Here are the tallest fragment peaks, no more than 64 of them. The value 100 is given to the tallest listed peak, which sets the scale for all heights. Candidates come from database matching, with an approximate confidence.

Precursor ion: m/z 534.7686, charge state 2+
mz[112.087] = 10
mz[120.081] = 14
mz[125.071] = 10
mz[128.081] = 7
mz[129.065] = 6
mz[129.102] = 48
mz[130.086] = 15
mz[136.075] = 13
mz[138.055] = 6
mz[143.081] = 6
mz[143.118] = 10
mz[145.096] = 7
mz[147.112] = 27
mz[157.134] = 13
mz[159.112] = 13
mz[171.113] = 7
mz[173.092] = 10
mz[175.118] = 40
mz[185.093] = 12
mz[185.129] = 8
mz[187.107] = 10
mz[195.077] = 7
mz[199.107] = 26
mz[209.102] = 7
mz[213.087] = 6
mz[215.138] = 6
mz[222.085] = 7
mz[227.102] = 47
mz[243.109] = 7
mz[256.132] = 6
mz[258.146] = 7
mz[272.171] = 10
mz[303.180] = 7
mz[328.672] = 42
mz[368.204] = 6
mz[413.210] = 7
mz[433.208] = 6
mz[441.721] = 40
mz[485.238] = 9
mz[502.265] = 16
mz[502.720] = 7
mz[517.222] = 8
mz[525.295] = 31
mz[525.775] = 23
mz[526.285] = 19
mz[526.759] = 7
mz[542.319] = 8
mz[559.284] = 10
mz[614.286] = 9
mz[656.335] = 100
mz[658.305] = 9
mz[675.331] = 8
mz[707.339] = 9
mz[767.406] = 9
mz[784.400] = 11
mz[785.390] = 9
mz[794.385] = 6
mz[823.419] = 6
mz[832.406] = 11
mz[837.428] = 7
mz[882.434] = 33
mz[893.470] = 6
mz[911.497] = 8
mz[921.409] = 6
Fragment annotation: imm(R-NH3) at 112.087, a2 at 159.112, y1 at 175.118, b2 at 187.107, internal PTG at 256.132, y6++ at 328.672, b4 at 413.210, y8-NH3++ at 433.208, y8++ at 441.721, y9++ at 485.238, p-H2O++ at 525.775, y5 at 559.284, y6 at 656.335, y7 at 785.390, y8 at 882.434
Best match: VSPEPTGPER
Posterior probability: 0.99
Modifications: none
Molecular formula: C45H73N13O17
Precursor error: -2.0 ppm
Intensity explained: 39%
Cleavages seen: 6 of 9
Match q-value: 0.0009
Neutral mass: 1067.523 Da
Residues whose order the peaks leave open: T6-E9

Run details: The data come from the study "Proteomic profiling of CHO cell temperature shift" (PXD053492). Organism(s): Cricetulus griseus. Sample conditions: strain: CHO-K1 (monoclonal antibody producing); material: cells; medium: SFM-II; treatment: temperature shift to 31 °C. Digestion: trypsin. MS instrument: Orbitrap Eclipse | fragmentation: HCD.